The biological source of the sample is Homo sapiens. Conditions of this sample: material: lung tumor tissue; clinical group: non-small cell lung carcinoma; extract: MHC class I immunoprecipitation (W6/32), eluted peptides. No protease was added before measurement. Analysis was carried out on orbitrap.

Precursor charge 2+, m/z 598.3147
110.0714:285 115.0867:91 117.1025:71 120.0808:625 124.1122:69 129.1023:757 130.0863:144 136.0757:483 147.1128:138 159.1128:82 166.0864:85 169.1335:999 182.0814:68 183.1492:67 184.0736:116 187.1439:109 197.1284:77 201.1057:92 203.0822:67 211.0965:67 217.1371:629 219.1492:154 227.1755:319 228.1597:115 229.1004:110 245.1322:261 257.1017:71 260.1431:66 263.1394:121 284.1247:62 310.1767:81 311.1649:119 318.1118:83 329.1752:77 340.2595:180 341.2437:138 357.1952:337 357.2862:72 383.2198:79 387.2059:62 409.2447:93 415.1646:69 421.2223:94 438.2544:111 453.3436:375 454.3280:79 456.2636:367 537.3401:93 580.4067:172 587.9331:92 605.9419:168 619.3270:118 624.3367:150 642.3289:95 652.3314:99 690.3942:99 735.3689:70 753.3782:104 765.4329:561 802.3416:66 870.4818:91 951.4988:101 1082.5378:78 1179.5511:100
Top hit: LMADPMKVYK (very strong, 99%)
Modifications: none
Chemical formula: C54H90N12O14S2
Calculated monoisotopic mass: 1194.6141 Da
Bond coverage: 7 of 9
Protein: Nuclear receptor corepressor 2 (NCOR2, Q9Y618)
Protein's organism: Homo sapiens
Order not shown by the fragments: A3-D4, P5-M6
What each peak is:
y1-18	129.1023
y1-17	130.0863
immonium Y	136.0757
y1	147.1128
a2	217.1371
b2	245.1322
internal ADP	284.1247
y2	310.1767
internal MAD	318.1118
internal PMK	357.1952
y6^2+	383.2198
y3	409.2447
internal MADP	415.1646
internal PMKV	456.2636
y4	537.3401
internal PMKVY	619.3270
y6	765.4329
y8	951.4988
y9	1082.5378